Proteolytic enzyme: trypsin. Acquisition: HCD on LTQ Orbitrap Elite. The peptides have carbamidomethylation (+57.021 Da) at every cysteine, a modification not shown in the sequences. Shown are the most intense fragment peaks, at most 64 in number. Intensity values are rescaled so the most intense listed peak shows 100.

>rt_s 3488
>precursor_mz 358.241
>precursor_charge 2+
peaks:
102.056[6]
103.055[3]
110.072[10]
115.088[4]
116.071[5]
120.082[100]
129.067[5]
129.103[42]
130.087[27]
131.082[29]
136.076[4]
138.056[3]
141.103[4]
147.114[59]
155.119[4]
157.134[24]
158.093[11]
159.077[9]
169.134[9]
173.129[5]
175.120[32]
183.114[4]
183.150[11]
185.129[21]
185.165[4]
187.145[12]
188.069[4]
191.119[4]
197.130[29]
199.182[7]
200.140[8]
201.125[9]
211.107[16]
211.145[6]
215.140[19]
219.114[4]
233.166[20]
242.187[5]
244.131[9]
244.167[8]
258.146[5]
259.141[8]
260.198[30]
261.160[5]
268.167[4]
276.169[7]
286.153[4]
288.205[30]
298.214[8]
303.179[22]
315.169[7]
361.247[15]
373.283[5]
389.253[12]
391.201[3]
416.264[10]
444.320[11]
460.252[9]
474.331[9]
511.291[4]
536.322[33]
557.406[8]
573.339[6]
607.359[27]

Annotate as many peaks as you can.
{"147.114": "y1 +K", "260.198": "y2 +L", "373.283": "y3 +L", "444.320": "y4 +A", "557.406": "y5 +I", "159.077": "b2 +SA", "129.103": "y1-H2O", "130.087": "y1-NH3", "242.187": "y2-H2O", "131.082": "a2", "244.167": "a3", "298.214": "int IAL"}

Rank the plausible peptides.
SAIALLK, probability 0.99

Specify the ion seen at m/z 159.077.
Ion: b2. m/z: 159.077. Corresponds to the first 2 residues (SA), charge 1+.

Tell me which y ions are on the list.
y1, y2, y3, y4 and y5.

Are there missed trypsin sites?
None were missed.